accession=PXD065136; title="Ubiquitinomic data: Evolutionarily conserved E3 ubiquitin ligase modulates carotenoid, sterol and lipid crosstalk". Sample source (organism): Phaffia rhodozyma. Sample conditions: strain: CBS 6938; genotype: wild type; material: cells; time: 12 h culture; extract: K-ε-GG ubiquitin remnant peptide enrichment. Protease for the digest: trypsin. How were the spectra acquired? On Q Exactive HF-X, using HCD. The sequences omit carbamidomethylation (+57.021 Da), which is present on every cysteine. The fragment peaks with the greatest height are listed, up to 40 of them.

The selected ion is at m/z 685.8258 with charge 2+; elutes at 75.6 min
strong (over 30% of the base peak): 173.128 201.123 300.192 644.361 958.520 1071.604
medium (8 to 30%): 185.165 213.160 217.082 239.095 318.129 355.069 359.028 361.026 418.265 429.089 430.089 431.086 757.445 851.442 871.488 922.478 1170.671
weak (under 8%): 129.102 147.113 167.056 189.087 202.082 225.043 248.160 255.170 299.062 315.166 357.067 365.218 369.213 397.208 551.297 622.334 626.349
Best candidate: TDTMATQAWAFK 0.90
Formula: C61H91N15O19S
Monoisotopic mass: 1369.6336 Da
Backbone bonds with an ion: 8 of 11
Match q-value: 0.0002
Protein match: Synaptobrevin homolog YKT6 (A0A0F7SUB4)
Location: 161-172
Taxon: Phaffia rhodozyma
Measured neutral mass: 1369.637 Da
Order not shown by the fragments: T1-D2, T6-Q7, A10-F11
Ions assigned: y1-18 129.102; y1 147.113; a2 189.087; b2 217.082; b3 318.129; y3 365.218; y4 551.297; y5 622.334; y7 851.442; y8 922.478
Likely co-fragmented peptide: TVVISNIPEGLTK, charge 2, m/z 685.90; its peaks: b2 201.123; y2 248.160; b3 300.192; y4 418.265; y6 644.361; y7 757.445; y8 871.488; y9 958.520; y10 1071.604; y11 1170.671